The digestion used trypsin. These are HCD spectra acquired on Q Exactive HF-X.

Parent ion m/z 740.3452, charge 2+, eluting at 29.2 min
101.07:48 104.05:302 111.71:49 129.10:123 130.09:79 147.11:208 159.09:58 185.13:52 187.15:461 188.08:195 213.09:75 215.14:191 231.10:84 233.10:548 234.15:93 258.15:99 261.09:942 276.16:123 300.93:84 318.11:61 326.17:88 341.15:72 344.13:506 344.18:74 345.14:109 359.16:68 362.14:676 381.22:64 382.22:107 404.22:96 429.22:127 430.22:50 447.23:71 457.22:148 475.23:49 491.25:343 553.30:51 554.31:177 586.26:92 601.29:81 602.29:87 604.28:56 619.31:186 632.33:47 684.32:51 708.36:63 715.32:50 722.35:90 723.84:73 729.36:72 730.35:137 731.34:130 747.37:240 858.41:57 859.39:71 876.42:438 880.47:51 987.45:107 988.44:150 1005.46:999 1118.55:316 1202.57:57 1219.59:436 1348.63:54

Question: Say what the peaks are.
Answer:
101.07: immonium Q
104.05: immonium M
129.10: y1-H2O
130.09: y1-NH3
147.11: y1
187.15: int TI-CO
213.09: int ET-H2O
215.14: int TI
231.10: int ET
233.10: a2
258.15: y2-H2O
261.09: b2
276.16: y2
326.17: int ETI-H2O
344.13: b3-H2O
344.18: int ETI
362.14: b3
404.22: y3
447.23: a4
457.22: b4-H2O
475.23: b4
491.25: y4
586.26: b5-H2O
602.29: y5-NH3
619.31: y5
729.36: y6-H2O
730.35: y6-NH3
731.34: precursor-H2O++
747.37: y6
858.41: y7-H2O
859.39: y7-NH3
876.42: y7
987.45: y8-H2O
988.44: y8-NH3
1005.46: y8
1118.55: y9
1202.57: y10-NH3
1219.59: y10
1348.63: y11

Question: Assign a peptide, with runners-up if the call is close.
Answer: METIEEQQSQEK
Conf.: very high, 99%

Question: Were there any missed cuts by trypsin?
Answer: No missed cleavages.